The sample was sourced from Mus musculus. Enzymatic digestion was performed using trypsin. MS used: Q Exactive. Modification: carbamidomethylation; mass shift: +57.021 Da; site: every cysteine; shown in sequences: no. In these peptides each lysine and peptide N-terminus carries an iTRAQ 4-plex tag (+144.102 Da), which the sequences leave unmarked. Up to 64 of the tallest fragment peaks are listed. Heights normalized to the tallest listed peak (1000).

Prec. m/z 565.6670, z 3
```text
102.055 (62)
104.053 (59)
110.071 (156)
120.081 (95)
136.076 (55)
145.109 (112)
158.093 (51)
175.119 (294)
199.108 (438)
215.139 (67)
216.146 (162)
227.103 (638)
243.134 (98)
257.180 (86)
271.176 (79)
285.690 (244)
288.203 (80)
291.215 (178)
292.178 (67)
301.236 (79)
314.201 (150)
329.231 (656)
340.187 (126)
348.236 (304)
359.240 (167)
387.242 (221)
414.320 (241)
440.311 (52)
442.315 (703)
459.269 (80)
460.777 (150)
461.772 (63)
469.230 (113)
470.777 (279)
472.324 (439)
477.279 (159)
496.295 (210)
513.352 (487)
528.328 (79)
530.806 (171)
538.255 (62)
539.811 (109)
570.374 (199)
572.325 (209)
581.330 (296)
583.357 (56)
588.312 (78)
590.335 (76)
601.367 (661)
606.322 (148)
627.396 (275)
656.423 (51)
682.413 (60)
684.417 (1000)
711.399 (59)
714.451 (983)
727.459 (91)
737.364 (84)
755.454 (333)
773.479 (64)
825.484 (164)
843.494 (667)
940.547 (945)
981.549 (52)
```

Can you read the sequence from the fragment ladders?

Taking the precursor at m/z 565.6670 with its charge of 3+, we get a neutral mass of 1693.979 Da.

y series (read from the C-terminus; start 19.018, water plus a proton):
y1 175.119: +156.101 = R
y2 288.203: +113.084 = L/I
y3 359.240: +71.037 = A
y4 472.324: +113.084 = L/I
y5 601.367: +129.043 = E
y6 714.451: +113.084 = L/I
y7 843.494: +129.043 = E
y8 940.547: +97.053 = P
Going from the last y ion to the whole peptide (MH+): 754.44 = a gap of unknown composition

The b ladder begins at 1.007 (a proton) and is read from the N-terminus:
b1 216.146: +215.139 = A with the terminal +144.10
b2 329.231: +113.085 = L/I
b3 442.315: +113.084 = L/I
b4 513.352: +71.037 = A
b5 570.374: +57.022 = G
b6 627.396: +57.022 = G
b7 684.417: +57.021 = G
b8 755.454: +71.037 = A
b10 981.549: +226.095 = a mass that would fit E + P

The peptide comes out as ALIAGGGAPEIELALR, calculated mass 1693.985 Da. These steps cannot tell L from I.

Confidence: secure
Fragment annotation:
b7 684.417
y6 714.451
y8 940.547
b3 442.315
y7 843.494
y5 601.367
b2 329.231
PE internal 227.103
b4 513.352
y4 472.324
PE-28 internal 199.108
b8 755.454
y1 175.119
y8^2 470.777
b6 627.396
a3 414.320
b5 570.374
y3 359.240
y7-18 825.484
b1 216.146
PEI internal 340.187
PEIE internal 469.230
whole tag 145.109
EI internal 243.134
a8 727.459
y2 288.203
a2 301.236
y2-17 271.176
EI-28 internal 215.139
y8-18^2 461.772
imm(E) 102.055
y5-18 583.357
b10 981.549
a7 656.423
y1-17 158.093